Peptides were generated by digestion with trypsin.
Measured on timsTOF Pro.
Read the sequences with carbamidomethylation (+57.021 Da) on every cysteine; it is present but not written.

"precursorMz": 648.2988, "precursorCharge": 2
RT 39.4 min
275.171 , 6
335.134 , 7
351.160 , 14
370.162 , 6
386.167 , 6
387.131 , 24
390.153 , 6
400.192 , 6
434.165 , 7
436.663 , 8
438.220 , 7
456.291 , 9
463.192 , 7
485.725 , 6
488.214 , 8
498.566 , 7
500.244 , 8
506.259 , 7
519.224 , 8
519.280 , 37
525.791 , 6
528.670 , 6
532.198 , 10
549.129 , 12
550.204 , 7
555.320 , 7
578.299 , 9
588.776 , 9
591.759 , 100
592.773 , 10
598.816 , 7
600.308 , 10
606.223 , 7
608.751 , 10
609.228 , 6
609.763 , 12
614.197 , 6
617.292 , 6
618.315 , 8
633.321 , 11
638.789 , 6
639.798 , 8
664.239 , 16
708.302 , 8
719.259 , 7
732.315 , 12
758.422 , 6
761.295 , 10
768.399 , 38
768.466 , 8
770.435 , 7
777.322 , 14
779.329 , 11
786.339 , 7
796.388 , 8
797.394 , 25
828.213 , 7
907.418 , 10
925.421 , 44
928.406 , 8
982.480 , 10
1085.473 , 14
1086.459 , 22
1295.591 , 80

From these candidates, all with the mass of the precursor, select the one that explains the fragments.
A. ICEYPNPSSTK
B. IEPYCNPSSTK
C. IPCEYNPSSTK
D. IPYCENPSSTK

Answer: C, IPCEYNPSSTK.

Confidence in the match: 99%
Assigned peaks: y_5 at 519.280, y_6 at 633.321, y_7 at 796.388, y_8 at 925.421, y_9 at 1085.473, y_10^2 at 591.759, b_6 at 777.322, y_8-18 at 907.418, parent-17^2 at 639.798, parent at 1295.591, internal-NPSS at 386.167, internal-PCE at 387.131, internal-PCEYN at 664.239, internal-PCEYNP at 761.295